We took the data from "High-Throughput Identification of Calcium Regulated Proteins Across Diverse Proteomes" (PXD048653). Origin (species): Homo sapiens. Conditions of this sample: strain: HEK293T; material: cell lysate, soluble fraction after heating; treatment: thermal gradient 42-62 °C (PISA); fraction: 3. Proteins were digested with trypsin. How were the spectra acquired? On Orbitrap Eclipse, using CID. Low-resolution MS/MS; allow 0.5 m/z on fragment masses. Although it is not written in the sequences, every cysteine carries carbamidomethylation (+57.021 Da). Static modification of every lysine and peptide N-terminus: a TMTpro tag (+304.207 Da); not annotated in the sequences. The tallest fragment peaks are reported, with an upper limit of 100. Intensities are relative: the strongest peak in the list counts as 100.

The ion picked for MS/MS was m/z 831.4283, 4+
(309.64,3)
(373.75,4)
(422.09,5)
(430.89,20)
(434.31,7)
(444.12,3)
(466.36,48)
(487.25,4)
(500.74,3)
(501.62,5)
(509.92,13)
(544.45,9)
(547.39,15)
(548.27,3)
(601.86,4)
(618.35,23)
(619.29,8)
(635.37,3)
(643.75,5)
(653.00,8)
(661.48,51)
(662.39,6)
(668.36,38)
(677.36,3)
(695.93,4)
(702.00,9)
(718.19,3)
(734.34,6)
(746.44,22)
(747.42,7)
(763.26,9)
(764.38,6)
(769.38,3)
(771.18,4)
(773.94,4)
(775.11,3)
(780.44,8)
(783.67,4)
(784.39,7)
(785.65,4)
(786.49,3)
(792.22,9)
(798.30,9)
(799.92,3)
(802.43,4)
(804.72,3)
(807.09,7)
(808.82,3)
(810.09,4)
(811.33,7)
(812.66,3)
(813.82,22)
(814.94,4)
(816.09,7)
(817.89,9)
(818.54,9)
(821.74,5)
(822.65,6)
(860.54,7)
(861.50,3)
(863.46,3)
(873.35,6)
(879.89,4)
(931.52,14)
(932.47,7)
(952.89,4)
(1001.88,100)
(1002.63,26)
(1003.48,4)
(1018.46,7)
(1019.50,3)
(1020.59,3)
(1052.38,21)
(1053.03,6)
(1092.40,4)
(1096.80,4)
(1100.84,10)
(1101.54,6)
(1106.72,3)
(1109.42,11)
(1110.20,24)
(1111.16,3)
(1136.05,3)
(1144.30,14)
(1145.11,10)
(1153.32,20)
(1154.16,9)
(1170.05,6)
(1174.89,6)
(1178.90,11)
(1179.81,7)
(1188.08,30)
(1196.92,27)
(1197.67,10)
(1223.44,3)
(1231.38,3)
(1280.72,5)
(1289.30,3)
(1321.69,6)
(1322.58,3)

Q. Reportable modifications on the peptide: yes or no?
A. Yes. Present: oxidation on M12.

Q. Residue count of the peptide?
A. Length: 27 residues.

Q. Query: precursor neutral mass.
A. The value is 3321.684 Da, the product of (m/z − 1.00728) and 4.

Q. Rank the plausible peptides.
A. ELAQNASSDTPM[Oxidation]DPVTFIQTLPSDLRR - 98%

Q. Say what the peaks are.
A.
ion	m/z
b5++	430.89
b1	434.31
b6++	466.36
b7++ or y13-H2O+++	509.92
b2	547.39
b2 13C	548.27
b3	618.35
b3 13C	619.29
b10++	661.48
y17+++	668.36
y18+++	702.00
b4	746.44
b4 13C	747.42
y21+++	798.30
b5	860.54
b5 13C	861.50
b6	931.52
b6 13C	932.47
y17++	1001.88
b7	1018.46
b7 13C	1019.50
y18++	1052.38
y19++	1109.42
y20-H2O++	1144.30
y20++	1153.32
y21++	1196.92
y23++	1289.30
b10	1321.69
b10 13C	1322.58

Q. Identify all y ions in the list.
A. y17, y18, y19, y20, y21 and y23.

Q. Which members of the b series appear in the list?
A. b1, b2, b3, b4, b5, b6, b7 and b10.

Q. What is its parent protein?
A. E3 ubiquitin-protein ligase HUWE1 (HUWE1, Q7Z6Z7), residues 3045 to 3071.